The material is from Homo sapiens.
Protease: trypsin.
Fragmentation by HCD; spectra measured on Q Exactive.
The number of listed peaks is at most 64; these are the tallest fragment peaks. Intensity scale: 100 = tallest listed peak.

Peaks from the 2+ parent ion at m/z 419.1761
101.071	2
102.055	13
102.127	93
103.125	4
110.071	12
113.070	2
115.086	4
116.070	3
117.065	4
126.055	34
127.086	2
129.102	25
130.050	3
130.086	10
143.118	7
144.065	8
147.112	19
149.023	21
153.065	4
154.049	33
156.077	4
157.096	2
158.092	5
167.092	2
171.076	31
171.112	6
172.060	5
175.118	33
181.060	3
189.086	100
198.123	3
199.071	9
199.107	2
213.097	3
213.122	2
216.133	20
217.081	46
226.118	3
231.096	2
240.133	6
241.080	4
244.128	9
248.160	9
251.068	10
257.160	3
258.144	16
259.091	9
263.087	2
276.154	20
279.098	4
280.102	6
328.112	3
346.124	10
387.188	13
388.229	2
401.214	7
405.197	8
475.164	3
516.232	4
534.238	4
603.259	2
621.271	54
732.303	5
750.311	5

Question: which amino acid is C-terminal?
Lysine [K].

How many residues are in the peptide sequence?
Residue count: 7.

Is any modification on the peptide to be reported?
Modifications to report: none.

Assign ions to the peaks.
y1	147.112
y2	276.154
y3	405.197
y4	534.238
y5	621.271
y6	750.311
b2	217.081
y1-H2O	129.102
y1-NH3	130.086
y2-H2O	258.144
y3-H2O	387.188
y4-H2O	516.232
y5-H2O	603.259
y6-H2O	732.303
b2-H2O	199.071
a2	189.086
int(ESE-H2O)	328.112
int(ESE)	346.124
int(ESEE)	475.164
Imm-E	102.055

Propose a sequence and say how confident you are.
- SESEEEK, probability 0.99

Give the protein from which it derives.
Gamma-glutamyl hydrolase (GGH, Q92820), residues 288 to 294.